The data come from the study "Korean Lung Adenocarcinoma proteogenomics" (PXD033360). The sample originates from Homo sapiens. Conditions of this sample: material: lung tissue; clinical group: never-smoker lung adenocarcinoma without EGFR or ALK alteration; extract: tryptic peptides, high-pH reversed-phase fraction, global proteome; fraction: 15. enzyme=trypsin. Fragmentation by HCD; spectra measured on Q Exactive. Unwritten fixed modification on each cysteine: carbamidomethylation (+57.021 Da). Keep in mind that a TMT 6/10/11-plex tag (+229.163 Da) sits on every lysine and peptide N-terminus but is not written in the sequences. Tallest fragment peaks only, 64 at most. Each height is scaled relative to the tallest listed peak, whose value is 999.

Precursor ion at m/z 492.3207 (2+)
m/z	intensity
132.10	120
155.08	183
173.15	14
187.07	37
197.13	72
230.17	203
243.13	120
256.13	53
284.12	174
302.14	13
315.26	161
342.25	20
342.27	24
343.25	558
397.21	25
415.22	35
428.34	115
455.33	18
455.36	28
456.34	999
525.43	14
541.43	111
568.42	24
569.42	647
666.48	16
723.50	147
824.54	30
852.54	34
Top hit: LLLPGEL
Match probability: 0.99
Mods: only the fixed ones | Chemical formula: C44[13C]4H83N8[15N]O12 | Monoisotopic mass: 982.6266 Da | Precursor neutral mass: 982.627 Da | Specificity: one end was not made by the enzyme | Residues the ladder does not order: none
Fragment matches: 132.10 [y1+], 415.22 [y4+], 343.25 [b1+], 456.34 [b2+], 569.42 [b3+], 666.48 [b4+], 723.50 [b5+], 852.54 [b6+], 243.13 [y2-H2O+], 397.21 [y4-H2O+], 315.26 [a1+], 428.34 [a2+], 541.43 [a3+], 824.54 [a6+], 155.08 [internal PG], 187.07 [internal GE], 284.12 [internal PGE], 230.17 [intact tag]